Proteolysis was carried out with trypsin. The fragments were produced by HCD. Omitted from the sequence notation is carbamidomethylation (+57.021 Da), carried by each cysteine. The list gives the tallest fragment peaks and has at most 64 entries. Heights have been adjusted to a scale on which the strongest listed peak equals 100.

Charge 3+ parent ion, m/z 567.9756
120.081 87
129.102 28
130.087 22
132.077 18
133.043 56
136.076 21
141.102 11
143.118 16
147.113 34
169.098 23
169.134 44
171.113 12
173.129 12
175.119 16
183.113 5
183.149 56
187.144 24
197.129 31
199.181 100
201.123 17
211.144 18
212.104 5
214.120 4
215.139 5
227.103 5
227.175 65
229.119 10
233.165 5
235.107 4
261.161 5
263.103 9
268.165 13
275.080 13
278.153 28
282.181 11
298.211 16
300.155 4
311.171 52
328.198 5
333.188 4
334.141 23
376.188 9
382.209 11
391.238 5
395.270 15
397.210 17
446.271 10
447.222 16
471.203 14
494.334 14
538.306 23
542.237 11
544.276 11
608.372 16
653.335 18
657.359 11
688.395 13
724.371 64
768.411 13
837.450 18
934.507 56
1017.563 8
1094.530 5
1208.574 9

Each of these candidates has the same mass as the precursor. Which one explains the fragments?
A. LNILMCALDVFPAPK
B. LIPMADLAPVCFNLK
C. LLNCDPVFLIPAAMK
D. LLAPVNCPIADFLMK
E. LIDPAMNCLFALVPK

Answer: D (LLAPVNCPIADFLMK). Matches among the b and y ions: 1 for A, 3 for B, 3 for C, 16 for D and 2 for E.

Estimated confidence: very high, 99%
Ion assignments: 147.113 -> y1, 278.153 -> y2, 391.238 -> y3, 538.306 -> y4, 653.335 -> y5, 724.371 -> y6, 837.450 -> y7, 934.507 -> y8, 1094.530 -> y9, 1208.574 -> y10, 227.175 -> b2, 298.211 -> b3, 395.270 -> b4, 494.334 -> b5, 608.372 -> b6, 768.411 -> b7, 129.102 -> y1-H2O, 130.087 -> y1-NH3, 199.181 -> a2, 141.102 -> internal-AP-CO, 169.098 -> internal-AP, 169.134 -> internal-PV-CO, 183.149 -> internal-PI-CO, 197.129 -> internal-PV, 211.144 -> internal-PI, 214.120 -> internal-VN, 233.165 -> internal-FL-CO, 235.107 -> internal-DF-CO, 261.161 -> internal-FL, 263.103 -> internal-DF, 268.165 -> internal-APV, 275.080 -> internal-NC, 282.181 -> internal-LAP, 300.155 -> internal-IAD, 311.171 -> internal-PVN, 334.141 -> internal-ADF, 376.188 -> internal-DFL, 382.209 -> internal-APVN, 397.210 -> internal-PIAD, 447.222 -> internal-IADF, 471.203 -> internal-PVNC, 544.276 -> internal-PIADF, 657.359 -> internal-PIADFL, 120.081 -> imm. F, 133.043 -> imm. C(cam)